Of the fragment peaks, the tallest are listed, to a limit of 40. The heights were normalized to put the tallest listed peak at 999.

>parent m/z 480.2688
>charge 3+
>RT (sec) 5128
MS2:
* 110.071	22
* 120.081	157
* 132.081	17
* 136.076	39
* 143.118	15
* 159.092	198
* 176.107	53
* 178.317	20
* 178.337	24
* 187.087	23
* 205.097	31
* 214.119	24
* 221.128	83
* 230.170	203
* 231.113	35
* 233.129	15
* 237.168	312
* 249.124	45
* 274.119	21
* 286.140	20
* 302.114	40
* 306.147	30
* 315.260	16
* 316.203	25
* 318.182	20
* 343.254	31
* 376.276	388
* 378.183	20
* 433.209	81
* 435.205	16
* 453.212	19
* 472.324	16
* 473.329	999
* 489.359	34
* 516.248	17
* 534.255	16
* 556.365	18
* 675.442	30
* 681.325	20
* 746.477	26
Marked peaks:
* 376.276 = y1 +K[+229.1629]
* 473.329 = y2 +P
* 237.168 = y2 2+
* 249.124 = b2 +FT
* 453.212 = b4 +FG
* 681.325 = b6 +LD
* 231.113 = b2-H2O
* 378.183 = b3-H2O
* 435.205 = b4-H2O
* 221.128 = a2
* 205.097 = int FG
* 274.119 = int DW-CO
* 286.140 = int GLD
* 302.114 = int DW
* 306.147 = int TFG
* 318.182 = int FGL
* 433.209 = int FGLD
* 120.081 = immonium F
* 159.092 = immonium W
* 230.170 = cleaved tag
Candidate sequences:
- FTFGLDWVPK[+229.1629] 0.99
Modified residues: a TMT 6/10/11-plex tag on K10 | Formula: C69[13C]4H104N13[15N]O16 | Calculated mass: 1437.7859 Da | Matched intensity: 85% | Backbone bonds with an ion: 5 of 9 | Residues the ladder does not order: F1-T2, F3-G4, L5-D6, W7-V8

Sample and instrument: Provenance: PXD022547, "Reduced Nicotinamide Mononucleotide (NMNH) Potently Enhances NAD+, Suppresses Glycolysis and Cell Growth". Sample source (organism): Homo sapiens. The protease used was trypsin. Instrument and fragmentation method: Orbitrap Fusion Lumos, HCD.